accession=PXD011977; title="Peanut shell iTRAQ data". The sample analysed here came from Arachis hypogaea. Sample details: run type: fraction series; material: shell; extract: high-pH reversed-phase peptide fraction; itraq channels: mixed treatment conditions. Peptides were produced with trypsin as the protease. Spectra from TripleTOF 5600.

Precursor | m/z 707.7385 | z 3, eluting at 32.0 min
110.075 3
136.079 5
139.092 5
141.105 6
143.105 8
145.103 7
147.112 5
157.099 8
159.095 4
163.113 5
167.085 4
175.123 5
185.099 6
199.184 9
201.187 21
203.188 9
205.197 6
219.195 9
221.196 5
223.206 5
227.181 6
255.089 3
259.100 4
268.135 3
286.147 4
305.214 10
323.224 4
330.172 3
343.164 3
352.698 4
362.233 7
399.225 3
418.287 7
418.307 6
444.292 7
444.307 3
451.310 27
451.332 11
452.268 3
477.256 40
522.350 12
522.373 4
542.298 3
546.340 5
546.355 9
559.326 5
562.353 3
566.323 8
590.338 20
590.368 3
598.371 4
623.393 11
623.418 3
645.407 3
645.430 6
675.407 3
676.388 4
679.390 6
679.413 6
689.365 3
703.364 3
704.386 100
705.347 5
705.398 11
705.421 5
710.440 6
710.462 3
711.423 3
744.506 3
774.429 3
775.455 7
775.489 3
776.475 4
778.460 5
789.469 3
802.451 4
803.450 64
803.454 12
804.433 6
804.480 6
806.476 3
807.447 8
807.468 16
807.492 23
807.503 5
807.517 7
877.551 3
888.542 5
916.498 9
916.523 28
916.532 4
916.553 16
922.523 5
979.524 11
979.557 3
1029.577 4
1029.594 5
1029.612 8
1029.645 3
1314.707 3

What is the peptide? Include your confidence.
(+304.21)-GDINVLLLGDPSTAK(+304.21) [99%]

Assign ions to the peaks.
704.386 = b(4); 477.256 = b(2); 451.310 = y(1); 807.492 = y(5); 590.338 = b(3); 803.454 = b(5); 522.350 = y(2); 979.524 = y(7); 623.393 = y(3); 1029.612 = b(7); 362.233 = b(1); 775.455 = a(5); 710.440 = y(4); 888.542 = a(6); 922.523 = y(6); 916.532 = b(6); 676.388 = a(4); 789.469 = y(5)-H2O; 562.353 = a(3)

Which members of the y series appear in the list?
y1, y2, y3, y4, y5, y6 and y7.